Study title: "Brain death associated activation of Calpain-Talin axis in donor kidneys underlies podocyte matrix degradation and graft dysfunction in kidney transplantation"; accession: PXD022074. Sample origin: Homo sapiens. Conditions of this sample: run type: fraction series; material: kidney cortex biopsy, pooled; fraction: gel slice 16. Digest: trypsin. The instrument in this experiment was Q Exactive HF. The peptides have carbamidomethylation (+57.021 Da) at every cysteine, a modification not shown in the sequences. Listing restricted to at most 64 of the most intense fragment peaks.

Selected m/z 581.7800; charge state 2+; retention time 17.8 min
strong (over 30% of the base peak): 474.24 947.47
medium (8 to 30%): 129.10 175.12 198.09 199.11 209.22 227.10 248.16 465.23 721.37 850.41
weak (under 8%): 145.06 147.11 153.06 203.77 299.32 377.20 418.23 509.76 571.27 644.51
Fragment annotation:
mz,ion
474.24,y(8)^2+
947.47,y(8)
721.37,y(6)
129.10,y(1)-18
198.09,b(3)-18
248.16,y(2)
850.41,y(7)
199.11,internal PE-28
227.10,internal PE
465.23,y(8)-18^2+
147.11,y(1)
509.76,y(9)^2+
571.27,internal PESEK
377.20,y(3)
145.06,b(2)
Interpretation: GSAPESEKETK, very likely, 90%
Modified residues: none; Chemical formula: C47H79N13O21; Matched intensity: 87%; Bond coverage: 7 of 10; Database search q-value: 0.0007; Precursor neutral mass: 1161.545 Da